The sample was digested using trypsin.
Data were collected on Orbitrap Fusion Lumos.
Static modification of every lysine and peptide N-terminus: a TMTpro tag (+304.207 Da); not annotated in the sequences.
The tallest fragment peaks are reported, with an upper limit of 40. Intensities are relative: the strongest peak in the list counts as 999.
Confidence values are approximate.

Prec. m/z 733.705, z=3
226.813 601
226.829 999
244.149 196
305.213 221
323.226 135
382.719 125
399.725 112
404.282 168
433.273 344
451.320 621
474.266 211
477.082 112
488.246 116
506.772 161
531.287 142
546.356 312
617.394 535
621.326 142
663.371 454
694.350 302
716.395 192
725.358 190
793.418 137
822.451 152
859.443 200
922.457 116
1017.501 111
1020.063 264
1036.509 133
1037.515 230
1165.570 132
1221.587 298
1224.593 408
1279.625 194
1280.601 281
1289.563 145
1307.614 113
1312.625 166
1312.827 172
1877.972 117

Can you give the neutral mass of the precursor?
Computed: 2198.093 Da. Method: (m/z − 1.00728) × 3.

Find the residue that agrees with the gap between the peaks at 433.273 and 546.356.
The spacing comes out at 113.083. That corresponds to leucine or isoleucine (L/I), residue mass 113.084.

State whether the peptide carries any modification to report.
Yes, namely oxidation on M4.

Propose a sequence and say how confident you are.
QIAM[Oxidation]GVDGANEVYNEIR
Confidence: secure, 99%

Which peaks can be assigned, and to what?
y4 531.287 | y5 694.350 | y6 793.418 | y7 922.457 | y8 1036.509 | b1 433.273 | b2 546.356 | b3 617.394 | whole tag 305.213

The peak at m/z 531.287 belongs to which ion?
m/z 531.287 = y4; the last 4 residues (NEIR), charge 1+.

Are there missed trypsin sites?
Count: 0.

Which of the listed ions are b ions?
b1, b2 and b3.

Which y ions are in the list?
y4, y5, y6, y7 and y8.